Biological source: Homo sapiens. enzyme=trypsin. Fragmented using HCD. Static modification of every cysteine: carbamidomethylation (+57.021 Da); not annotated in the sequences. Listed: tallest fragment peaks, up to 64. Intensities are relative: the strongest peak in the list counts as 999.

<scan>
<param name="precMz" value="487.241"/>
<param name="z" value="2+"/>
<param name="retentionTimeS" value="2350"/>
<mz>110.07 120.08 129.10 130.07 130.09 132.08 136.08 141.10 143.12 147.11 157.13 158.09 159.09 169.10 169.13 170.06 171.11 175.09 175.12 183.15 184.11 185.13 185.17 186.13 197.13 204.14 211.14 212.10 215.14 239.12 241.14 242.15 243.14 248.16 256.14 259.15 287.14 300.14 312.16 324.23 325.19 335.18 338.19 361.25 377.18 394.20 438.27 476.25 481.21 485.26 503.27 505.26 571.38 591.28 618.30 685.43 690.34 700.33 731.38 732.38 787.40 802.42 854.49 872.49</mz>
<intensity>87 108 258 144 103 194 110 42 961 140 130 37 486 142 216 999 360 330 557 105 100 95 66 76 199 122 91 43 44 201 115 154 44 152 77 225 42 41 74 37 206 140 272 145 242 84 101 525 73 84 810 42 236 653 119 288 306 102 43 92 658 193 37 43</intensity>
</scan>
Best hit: WPVDVSN[Deamidated]R (confidence 99%)
Theoretical neutral mass: 972.4665 Da | Share of listed intensity explained: 28% | Cleavages seen: 6 of 7 | Protein: Outer dense fiber protein 4 (ODF4, Q2M2E3) | Residues: 116-123 | Neutral mass: 972.467 Da
Fragment annotation:
158.09 y1-NH3
159.09 immonium W
175.12 y1
256.14 a2
312.16 int. PVD
377.18 y3
394.20 y7^2+
476.25 y4
591.28 y5
690.34 y6
787.40 y7